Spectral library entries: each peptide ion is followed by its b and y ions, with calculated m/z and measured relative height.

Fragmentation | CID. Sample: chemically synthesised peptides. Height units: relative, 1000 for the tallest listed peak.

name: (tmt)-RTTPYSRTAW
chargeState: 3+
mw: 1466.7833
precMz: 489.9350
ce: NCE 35
productMz: [588.367, 440.719, 620.315, 880.431, 632.354, 205.097, 783.378, 193.639, 244.163, 294.687, 386.271, 424.745, 392.193, 546.312, 981.479]
i: [1000, 778, 778, 667, 556, 445, 445, 222, 222, 222, 222, 222, 111, 111, 111]
label: ["b3", "y7²⁺", "y5", "y7", "b9²⁺", "y1", "y6", "b1²⁺", "b2²⁺", "b3²⁺", "b1", "b5²⁺", "y6²⁺", "b7²⁺", "y8"]

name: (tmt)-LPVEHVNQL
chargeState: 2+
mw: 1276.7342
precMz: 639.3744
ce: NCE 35
productMz: [573.827, 904.545, 509.798, 403.242, 805.477, 452.776, 668.418, 935.495, 343.254, 539.375, 610.331, 374.203, 1018.588, 739.373, 473.272, 260.160]
i: [1000, 550, 440, 430, 330, 290, 220, 150, 140, 110, 110, 100, 90, 40, 30, 20]
label: ["b8²⁺", "b6", "b7²⁺", "b5²⁺", "b5", "b6²⁺", "b4", "y8", "b1", "b3", "y5", "y3", "b7", "y6", "y4", "y2"]

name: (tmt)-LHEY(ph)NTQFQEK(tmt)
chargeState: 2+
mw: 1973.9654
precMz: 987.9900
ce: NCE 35
productMz: [780.445, 816.866, 908.504, 376.276, 1599.704, 609.356, 480.313, 1366.624, 1632.726, 633.377, 966.428, 343.254, 1009.552, 1195.535, 505.318, 1342.603, 1123.594, 1470.662, 852.385, 1495.667, 1067.476, 800.356, 735.834, 598.271, 671.805, 748.337, 562.301]
i: [1000, 960, 950, 760, 670, 620, 610, 610, 610, 550, 540, 470, 470, 470, 460, 440, 400, 360, 330, 230, 110, 60, 40, 30, 30, 30, 10]
label: ["y4", "y10²⁺", "y5", "y1", "b10", "b3", "b2", "y8", "y10", "y3", "b5", "b1", "y6", "b7", "y2", "b8", "y7", "b9", "b4", "y9", "b6", "b10²⁺", "b9²⁺", "b7²⁺", "b8²⁺", "y9²⁺", "y7²⁺"]

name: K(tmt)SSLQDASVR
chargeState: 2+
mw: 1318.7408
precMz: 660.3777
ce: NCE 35
productMz: [888.499, 432.257, 645.413, 1145.636, 773.472, 959.536, 445.297, 1046.568, 547.283, 875.458, 532.329, 788.426, 274.187, 361.219, 444.753, 480.272, 523.788, 573.322, 675.342, 962.490]
i: [1000, 970, 240, 120, 100, 90, 60, 60, 50, 50, 40, 30, 20, 20, 20, 20, 20, 20, 20, 20]
label: ["b6", "y4", "b4", "b9", "b5", "b7", "b2", "b8", "y5", "y8", "b3", "y7", "y2", "y3", "b6²⁺", "b7²⁺", "b8²⁺", "b9²⁺", "y6", "y9"]

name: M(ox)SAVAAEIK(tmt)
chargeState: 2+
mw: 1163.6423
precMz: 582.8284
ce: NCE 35
productMz: [760.477, 376.276, 489.360, 689.440, 618.402, 789.381, 676.297, 405.180, 547.254, 859.545, 476.217, 235.075, 306.112, 465.795, 930.582, 430.276, 509.311, 380.742, 345.223, 1017.614]
i: [1000, 880, 680, 670, 560, 430, 410, 320, 300, 290, 260, 180, 180, 60, 60, 50, 40, 20, 10, 10]
label: ["y5", "y1", "y2", "y4", "y3", "b8", "b7", "b4", "b6", "y6", "b5", "b2", "b3", "y7²⁺", "y7", "y6²⁺", "y8²⁺", "y5²⁺", "y4²⁺", "y8"]

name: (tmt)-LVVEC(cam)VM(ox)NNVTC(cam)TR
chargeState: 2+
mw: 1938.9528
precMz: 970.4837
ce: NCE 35
productMz: [442.323, 670.434, 541.391, 1498.645, 1270.534, 1399.576, 343.254, 1597.713, 537.245, 830.464, 864.399, 1403.722, 1011.435, 750.356, 1076.568, 1110.503, 1504.770, 436.197, 636.313, 1304.654, 1190.611, 1765.848, 1664.801, 799.360]
i: [1000, 944, 778, 694, 639, 639, 583, 528, 500, 417, 417, 417, 306, 278, 222, 194, 194, 167, 167, 167, 139, 83, 56, 28]
label: ["b2", "b4", "b3", "y12", "y10", "y11", "b1", "y13", "y4", "b5", "y7", "b10", "y8", "y6", "b7", "y9", "b11", "y3", "y5", "b9", "b8", "b13", "b12", "y13²⁺"]

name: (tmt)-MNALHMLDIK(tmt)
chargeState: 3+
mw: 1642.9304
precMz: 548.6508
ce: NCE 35
productMz: [398.720, 578.296, 464.241, 659.375, 604.387, 717.471, 489.360, 520.783, 376.276, 848.511, 493.289, 634.838, 796.434, 475.254, 245.184, 424.759]
i: [1000, 810, 680, 560, 550, 550, 410, 400, 310, 260, 130, 130, 110, 20, 10, 10]
label: ["b5²⁺", "b8²⁺", "b6²⁺", "b4", "y3", "y4", "y2", "b7²⁺", "y1", "y5", "y6²⁺", "b9²⁺", "b5", "b2", "y2²⁺", "y5²⁺"]

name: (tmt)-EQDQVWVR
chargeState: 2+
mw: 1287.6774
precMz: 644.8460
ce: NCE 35
productMz: [602.298, 687.394, 829.425, 1114.573, 1015.505, 730.357, 930.479, 359.213, 559.335, 460.267, 487.271, 802.421, 274.187, 465.743]
i: [1000, 840, 320, 210, 160, 150, 130, 90, 70, 60, 60, 60, 20, 10]
label: ["b3", "y5", "b5", "b7", "b6", "b4", "y7", "b1", "y4", "y3", "b2", "y6", "y2", "y7²⁺"]

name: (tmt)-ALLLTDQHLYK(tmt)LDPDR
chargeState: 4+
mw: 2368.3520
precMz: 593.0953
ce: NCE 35
productMz: [661.727, 387.199, 732.421, 856.534, 561.329, 568.319, 624.861, 693.391, 577.307, 617.871, 984.593, 527.375, 462.596, 505.282, 640.460, 486.787, 623.385, 175.119, 585.690, 615.310, 757.420, 414.291, 502.226, 699.403, 741.507, 814.933, 865.457, 543.625]
i: [1000, 350, 220, 180, 130, 120, 100, 100, 80, 80, 70, 60, 50, 50, 50, 40, 40, 30, 30, 30, 30, 20, 20, 20, 20, 20, 20, 10]
label: ["b13³⁺", "y3", "b15³⁺", "b6", "b8²⁺", "y7²⁺", "y8²⁺", "y9²⁺", "y12³⁺", "b9²⁺", "b7", "b3", "y9³⁺", "y10³⁺", "b4", "y6²⁺", "b12³⁺", "y1", "b11³⁺", "y5", "y10²⁺", "b2", "y4", "b10²⁺", "b5", "y11²⁺", "y12²⁺", "y11³⁺"]

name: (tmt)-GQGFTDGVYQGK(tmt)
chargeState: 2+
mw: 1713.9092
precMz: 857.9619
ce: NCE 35
productMz: [835.415, 880.509, 724.419, 991.505, 433.297, 1096.584, 1282.627, 561.356, 619.340, 1154.568, 1300.673, 995.536, 892.436, 720.388, 376.276, 415.250, 472.272, 823.488, 1243.652, 1339.648, 287.192]
i: [1000, 850, 200, 150, 110, 100, 100, 80, 80, 80, 80, 70, 60, 50, 40, 40, 30, 30, 30, 30, 20]
label: ["b6", "y6", "y4", "b8", "y2", "y8", "b10", "y3", "b4", "b9", "y10", "y7", "b7", "b5", "y1", "b2", "b3", "y5", "y9", "b11", "b1"]

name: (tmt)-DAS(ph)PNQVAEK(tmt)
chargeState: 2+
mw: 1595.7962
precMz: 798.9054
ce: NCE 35
productMz: [1014.578, 576.355, 345.197, 376.276, 675.424, 416.234, 505.318, 1221.535, 1021.455, 1252.614, 922.387, 583.233, 1092.492, 803.482, 1181.577, 626.810, 917.525]
i: [1000, 160, 150, 130, 120, 70, 70, 70, 60, 60, 50, 30, 30, 20, 20, 10, 10]
label: ["y7", "y3", "b1", "y1", "y4", "b2", "y2", "b9", "b7", "y9", "b6", "b3", "b8", "y5", "y8", "y9²⁺", "y6"]

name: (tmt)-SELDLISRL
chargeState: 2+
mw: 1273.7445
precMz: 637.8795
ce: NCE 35
productMz: [674.356, 601.403, 572.332, 787.440, 900.524, 488.319, 446.245, 829.514, 559.329, 716.430, 958.557, 987.556, 358.719, 317.202, 375.235]
i: [1000, 940, 290, 220, 200, 140, 120, 110, 50, 50, 50, 50, 40, 30, 20]
label: ["b4", "y5", "b8²⁺", "b5", "b6", "y4", "b2", "y7", "b3", "y6", "y8", "b7", "y6²⁺", "b1", "y3"]

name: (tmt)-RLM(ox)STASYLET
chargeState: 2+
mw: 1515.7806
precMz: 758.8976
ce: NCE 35
productMz: [699.368, 634.847, 578.305, 1155.603, 1268.687, 496.773, 905.508, 992.540, 646.391, 386.271]
i: [1000, 350, 210, 70, 60, 40, 30, 30, 20, 10]
label: ["b10²⁺", "b9²⁺", "b8²⁺", "b8", "b9", "b7²⁺", "b6", "b7", "b3", "b1"]

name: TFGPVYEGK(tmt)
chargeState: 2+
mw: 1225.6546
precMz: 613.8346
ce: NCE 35
productMz: [489.777, 725.403, 562.340, 433.297, 461.266, 376.276, 978.546, 563.311, 665.329, 794.372, 502.266, 851.393, 921.524, 249.123, 824.472, 306.145, 412.739]
i: [1000, 490, 480, 470, 360, 140, 140, 130, 130, 130, 100, 60, 50, 30, 30, 20, 10]
label: ["y7²⁺", "y4", "y3", "y2", "y6²⁺", "y1", "y7", "y8²⁺", "b6", "b7", "b5", "b8", "y6", "b2", "y5", "b3", "y5²⁺"]